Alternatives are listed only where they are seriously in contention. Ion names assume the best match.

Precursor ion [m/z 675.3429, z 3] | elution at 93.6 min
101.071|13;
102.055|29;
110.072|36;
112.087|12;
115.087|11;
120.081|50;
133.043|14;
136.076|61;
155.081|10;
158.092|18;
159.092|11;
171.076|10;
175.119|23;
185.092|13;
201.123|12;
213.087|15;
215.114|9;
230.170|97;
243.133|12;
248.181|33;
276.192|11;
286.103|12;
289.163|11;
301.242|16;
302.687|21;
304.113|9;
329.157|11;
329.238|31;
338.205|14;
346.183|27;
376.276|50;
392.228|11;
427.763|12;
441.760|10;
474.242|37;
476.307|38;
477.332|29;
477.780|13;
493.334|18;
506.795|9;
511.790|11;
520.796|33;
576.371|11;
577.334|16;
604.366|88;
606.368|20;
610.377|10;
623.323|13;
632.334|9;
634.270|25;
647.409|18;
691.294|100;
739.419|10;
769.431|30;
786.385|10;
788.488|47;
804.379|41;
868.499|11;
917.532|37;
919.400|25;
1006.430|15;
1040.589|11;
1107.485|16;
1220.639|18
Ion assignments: 175.12 [y1 +R] | 289.16 [y3 +GG] | 346.18 [y4 +G] | 474.24 [y6 +GA] | 634.27 [y7 +C(cam)] | 691.29 [y8 +G] | 804.38 [y9 +L] | 919.40 [y10 +D] | 1006.43 [y11 +S] | 1107.49 [y12 +T] | 329.24 [b1 +(tmt)-V] | 476.31 [b2 +F] | 604.37 [b3 +Q] | 788.49 [b5 +AL] | 917.53 [b6 +E] | 1220.64 [b9 +TSD] | 158.09 [y1-NH3] | 215.11 [y2-NH3] | 329.16 [y4-NH3] | 301.24 [a1] | 576.37 [a3] | 243.13 [internal LE] | 286.10 [internal TSD-H2O] | 304.11 [internal TSD] | 101.07 [Imm-Q] | 102.06 [Imm-E] | 112.09 [Imm-R-NH3] | 120.08 [Imm-F] | 133.04 [Imm-C(cam)] | 230.17 [intact tag]
Likeliest peptide: (tmt)-VFQALETSDLGC(cam)GAGGGR [very high, 99%]
Mods: a TMT 6/10/11-plex tag on the N-terminus and carbamidomethylation on C12 | Chemical formula: C82[13C]4H139N24[15N]O29S | Monoisotopic mass: 2022.9996 Da | Precursor error: +3.6 ppm | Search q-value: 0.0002 | Order not fixed by the main ion series: A4-L5, G13-A14

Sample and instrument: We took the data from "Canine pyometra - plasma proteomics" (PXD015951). The biological source of the sample is Canis lupus familiaris. Protein cleavage by trypsin. MS instrument: Q Exactive Plus.